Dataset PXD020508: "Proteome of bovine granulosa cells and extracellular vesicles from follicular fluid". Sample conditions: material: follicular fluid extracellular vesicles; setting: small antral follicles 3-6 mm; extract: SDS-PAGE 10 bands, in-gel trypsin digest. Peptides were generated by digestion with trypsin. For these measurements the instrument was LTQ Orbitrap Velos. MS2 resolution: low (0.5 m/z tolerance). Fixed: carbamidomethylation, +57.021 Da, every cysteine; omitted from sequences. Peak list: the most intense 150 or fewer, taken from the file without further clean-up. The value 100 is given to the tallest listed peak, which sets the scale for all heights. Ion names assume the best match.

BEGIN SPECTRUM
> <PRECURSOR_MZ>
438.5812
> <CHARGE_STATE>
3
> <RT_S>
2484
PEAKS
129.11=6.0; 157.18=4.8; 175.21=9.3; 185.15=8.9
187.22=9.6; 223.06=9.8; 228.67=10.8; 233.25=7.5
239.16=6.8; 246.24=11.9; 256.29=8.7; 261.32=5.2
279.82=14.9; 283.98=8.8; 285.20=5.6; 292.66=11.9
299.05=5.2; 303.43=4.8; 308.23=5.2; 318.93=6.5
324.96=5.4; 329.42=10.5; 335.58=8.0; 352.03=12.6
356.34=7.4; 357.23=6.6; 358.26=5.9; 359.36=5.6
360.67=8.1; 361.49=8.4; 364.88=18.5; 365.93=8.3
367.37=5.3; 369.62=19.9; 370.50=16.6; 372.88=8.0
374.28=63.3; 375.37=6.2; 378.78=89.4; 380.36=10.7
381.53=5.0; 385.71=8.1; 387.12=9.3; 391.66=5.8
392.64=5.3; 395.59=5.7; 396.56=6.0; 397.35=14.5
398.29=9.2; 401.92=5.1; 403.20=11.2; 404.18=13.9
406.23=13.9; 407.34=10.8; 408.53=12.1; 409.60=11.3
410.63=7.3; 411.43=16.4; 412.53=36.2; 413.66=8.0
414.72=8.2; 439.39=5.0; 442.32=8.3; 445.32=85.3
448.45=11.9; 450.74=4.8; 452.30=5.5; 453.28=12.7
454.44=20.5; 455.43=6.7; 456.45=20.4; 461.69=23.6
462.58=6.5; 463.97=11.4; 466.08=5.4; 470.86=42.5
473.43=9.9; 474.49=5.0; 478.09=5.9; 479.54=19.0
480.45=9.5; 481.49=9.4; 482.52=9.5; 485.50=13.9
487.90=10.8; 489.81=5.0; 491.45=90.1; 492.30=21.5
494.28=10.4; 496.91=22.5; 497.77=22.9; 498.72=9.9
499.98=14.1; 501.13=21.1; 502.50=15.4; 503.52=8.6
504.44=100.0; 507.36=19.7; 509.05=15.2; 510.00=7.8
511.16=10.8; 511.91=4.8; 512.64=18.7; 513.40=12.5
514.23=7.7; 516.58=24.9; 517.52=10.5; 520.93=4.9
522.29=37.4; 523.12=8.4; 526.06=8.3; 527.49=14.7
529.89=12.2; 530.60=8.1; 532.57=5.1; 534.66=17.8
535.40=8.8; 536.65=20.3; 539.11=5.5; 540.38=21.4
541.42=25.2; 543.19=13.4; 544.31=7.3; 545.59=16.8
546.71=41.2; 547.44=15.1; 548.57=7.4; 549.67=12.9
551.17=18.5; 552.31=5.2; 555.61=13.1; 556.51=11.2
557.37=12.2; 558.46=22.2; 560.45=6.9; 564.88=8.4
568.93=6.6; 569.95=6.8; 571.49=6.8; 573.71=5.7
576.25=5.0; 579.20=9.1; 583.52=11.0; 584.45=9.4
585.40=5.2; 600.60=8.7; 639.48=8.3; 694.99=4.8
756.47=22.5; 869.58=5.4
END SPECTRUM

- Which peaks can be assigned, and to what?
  {"157.18": "y1-H2O", "175.21": "y1", "246.24": "y2", "256.29": "b2", "374.28": "y3", "375.37": "y3 13C", "378.78": "b7++", "445.32": "y4", "456.45": "b4", "470.86": "b9++", "473.43": "y9++", "529.89": "y10++", "540.38": "y5-H2O", "541.42": "y5-NH3", "558.46": "y5", "756.47": "b7", "869.58": "b8"}

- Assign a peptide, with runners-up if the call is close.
  VRLSQGDIAQAR
ID confidence: very high, 99%
Other candidates: none found

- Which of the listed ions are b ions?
  b2, b4, b7, b8 and b9.

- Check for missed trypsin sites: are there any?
  1; cleavage was missed after R2.